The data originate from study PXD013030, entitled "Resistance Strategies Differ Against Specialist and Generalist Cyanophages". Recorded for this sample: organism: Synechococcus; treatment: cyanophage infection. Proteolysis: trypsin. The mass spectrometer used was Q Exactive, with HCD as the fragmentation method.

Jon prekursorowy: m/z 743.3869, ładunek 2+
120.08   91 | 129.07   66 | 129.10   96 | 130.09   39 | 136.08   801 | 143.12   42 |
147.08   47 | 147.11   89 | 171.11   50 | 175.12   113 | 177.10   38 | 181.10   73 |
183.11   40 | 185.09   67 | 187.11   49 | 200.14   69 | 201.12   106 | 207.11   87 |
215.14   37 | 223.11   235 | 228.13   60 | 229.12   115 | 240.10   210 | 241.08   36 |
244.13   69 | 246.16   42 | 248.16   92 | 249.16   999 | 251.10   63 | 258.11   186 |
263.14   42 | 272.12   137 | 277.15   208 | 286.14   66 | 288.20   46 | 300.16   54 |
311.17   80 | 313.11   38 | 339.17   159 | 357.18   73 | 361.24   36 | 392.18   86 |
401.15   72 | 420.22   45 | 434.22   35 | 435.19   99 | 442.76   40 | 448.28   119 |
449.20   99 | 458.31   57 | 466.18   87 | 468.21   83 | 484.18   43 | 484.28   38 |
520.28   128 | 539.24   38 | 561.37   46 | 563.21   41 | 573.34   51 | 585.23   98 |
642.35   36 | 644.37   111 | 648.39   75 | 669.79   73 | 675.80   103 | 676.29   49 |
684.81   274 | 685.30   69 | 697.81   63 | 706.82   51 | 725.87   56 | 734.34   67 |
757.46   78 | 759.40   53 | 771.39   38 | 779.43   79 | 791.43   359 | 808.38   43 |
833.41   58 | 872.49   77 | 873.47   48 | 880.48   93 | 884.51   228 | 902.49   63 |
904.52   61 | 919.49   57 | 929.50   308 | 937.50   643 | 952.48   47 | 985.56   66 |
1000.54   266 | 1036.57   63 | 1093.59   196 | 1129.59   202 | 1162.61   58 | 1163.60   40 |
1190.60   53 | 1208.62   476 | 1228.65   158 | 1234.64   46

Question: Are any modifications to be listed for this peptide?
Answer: No reportable modification.

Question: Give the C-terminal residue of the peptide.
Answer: Arginine, i.e. R.

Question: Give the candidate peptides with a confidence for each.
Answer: EQVEAGDIADLVAR 90%

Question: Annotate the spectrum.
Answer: 175.12 is y1, 246.16 is y2, 458.31 is y4, 573.34 is y5, 644.37 is y6, 757.46 is y7, 872.49 is y8, 929.50 is y9, 1000.54 is y10, 1129.59 is y11, 1228.65 is y12, 258.11 is b2, 357.18 is b3, 240.10 is b2-H2O, 241.08 is b2-NH3, 339.17 is b3-H2O, 468.21 is b4-H2O, 539.24 is b5-H2O
Probably co-isolated: YIDGVGTMSLSITK (2+, m/z 742.89): 147.11 is y1, 248.16 is y2, 277.15 is b2, 361.24 is y3, 392.18 is b3, 448.28 is y4, 449.20 is b4, 648.39 is y6, 779.43 is y7, 880.48 is y8, 937.50 is y9, 1036.57 is y10, 1093.59 is y11, 1208.62 is y12